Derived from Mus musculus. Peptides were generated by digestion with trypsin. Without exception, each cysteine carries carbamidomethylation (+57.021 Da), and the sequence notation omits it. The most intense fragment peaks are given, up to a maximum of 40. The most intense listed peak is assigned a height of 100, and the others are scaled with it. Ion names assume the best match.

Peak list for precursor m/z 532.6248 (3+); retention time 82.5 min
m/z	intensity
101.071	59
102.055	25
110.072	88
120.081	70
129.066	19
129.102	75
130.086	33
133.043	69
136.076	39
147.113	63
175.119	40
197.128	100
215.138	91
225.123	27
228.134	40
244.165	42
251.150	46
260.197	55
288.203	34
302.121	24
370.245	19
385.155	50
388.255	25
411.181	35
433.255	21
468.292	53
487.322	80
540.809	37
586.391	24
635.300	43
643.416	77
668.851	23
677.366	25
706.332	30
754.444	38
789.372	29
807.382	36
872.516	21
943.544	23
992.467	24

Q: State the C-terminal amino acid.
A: Lysine [K].

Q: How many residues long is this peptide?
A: 14 residues long.

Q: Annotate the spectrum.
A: 101.071 [imm(Q)] | 102.055 [a1] | 110.072 [imm(H)] | 129.102 [y1-18] | 130.086 [y1-17] | 133.043 [imm(C(cam))] | 147.113 [y1] | 215.138 [a2] | 225.123 [b2-18] | 228.134 [VQ internal] | 244.165 [y4^2] | 251.150 [LH internal] | 260.197 [y2] | 370.245 [y3-18] | 385.155 [b3-18] | 388.255 [y3] | 411.181 [CLH internal] | 487.322 [y4] | 540.809 [y10^2] | 586.391 [y5] | 635.300 [b5-18] | 643.416 [y6] | 668.851 [y12-17^2] | 677.366 [y12^2] | 706.332 [b6-18] | 754.444 [y7-17] | 807.382 [b7-18] | 872.516 [y8] | 943.544 [y9] | 992.467 [b9-18]

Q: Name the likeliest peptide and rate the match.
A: ELCLHATQGVVQLK [99%]

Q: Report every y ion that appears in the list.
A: y1, y2, y3, y4, y5, y6, y8, y9, y10 and y12.